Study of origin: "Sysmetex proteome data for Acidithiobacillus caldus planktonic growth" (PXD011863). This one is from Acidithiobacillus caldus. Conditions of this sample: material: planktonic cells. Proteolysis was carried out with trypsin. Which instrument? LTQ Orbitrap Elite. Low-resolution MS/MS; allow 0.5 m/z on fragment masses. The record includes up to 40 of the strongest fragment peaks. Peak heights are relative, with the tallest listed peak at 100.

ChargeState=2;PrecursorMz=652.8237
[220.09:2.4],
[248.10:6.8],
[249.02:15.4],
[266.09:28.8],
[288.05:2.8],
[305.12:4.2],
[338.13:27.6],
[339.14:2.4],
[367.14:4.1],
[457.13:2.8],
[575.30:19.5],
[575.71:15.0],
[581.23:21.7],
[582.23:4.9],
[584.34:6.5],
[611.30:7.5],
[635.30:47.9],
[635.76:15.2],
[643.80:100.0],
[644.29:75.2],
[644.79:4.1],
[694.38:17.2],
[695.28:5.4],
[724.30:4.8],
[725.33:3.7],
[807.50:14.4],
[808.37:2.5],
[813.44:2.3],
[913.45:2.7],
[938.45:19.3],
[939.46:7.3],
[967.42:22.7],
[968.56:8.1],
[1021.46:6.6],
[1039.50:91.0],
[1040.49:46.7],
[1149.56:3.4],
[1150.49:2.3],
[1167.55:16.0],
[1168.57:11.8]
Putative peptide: HQTMLINEYR
Chance of being right: 0.99
Elemental formula: C56H89N17O17S | Mass error: -1.1 ppm | Intensity explained: 73% | Stretches of unproven order: N7-E8, Y9-R10
Ion assignments:
b2-H2O 248.10
b2-NH3 249.02
b2 266.09
y2 338.13
b3 367.14
y9-H2O²⁺ 575.30
y4 581.23
y4 13C 582.23
y9²⁺ 584.34
b5 611.30
p-H2O²⁺ 643.80
y5 694.38
y5 13C 695.28
b6 724.30
y6 807.50
y6 13C 808.37
y7 938.45
b8 967.42
b8 13C 968.56
y8-H2O 1021.46
y8 1039.50
y8 13C 1040.49
y9-H2O 1149.56
y9 1167.55
y9 13C 1168.57